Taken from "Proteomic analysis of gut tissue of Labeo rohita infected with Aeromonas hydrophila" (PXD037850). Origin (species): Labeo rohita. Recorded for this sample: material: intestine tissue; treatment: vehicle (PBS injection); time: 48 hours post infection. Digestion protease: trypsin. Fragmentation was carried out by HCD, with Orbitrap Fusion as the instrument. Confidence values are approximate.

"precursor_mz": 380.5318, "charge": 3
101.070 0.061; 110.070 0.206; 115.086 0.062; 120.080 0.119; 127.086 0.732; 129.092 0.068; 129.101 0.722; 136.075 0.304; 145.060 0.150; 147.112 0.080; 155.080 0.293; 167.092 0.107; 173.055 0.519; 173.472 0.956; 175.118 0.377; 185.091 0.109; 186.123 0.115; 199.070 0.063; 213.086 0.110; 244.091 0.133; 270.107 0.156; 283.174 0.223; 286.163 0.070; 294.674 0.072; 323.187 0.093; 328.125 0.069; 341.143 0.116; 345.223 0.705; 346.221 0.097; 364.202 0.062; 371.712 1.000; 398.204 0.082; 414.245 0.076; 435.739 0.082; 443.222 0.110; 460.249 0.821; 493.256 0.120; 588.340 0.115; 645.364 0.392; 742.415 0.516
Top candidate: GPDGAPGKDGLR
P(correct): 0.99
Modified residues: none | Molecular formula: C47H78N16O17 | Precursor error: +0.4 ppm | Matched intensity: 70% | Cleavages seen: 8 of 11 | Neutral mass: 1138.574 Da | Stretches of unproven order: G1-P2, G4-A5, G10-L11
Fragment assignments: 127.086 (a2) | 145.060 (int DG-CO) | 155.080 (b2) | 173.055 (int DG) | 175.118 (y1) | 185.091 (int PD-CO) | 186.123 (int GK) | 213.086 (int PD) | 244.091 (int DGA) | 270.107 (b3) | 283.174 (int PGK) | 286.163 (y5-NH3++) | 294.674 (y5++) | 323.187 (y6++) | 341.143 (int PDGA) | 345.223 (y3) | 371.712 (y7++) | 398.204 (int PGKD) | 435.739 (y9++) | 443.222 (y4-NH3) | 460.249 (y4) | 493.256 (y10++) | 588.340 (y5) | 645.364 (y6) | 742.415 (y7)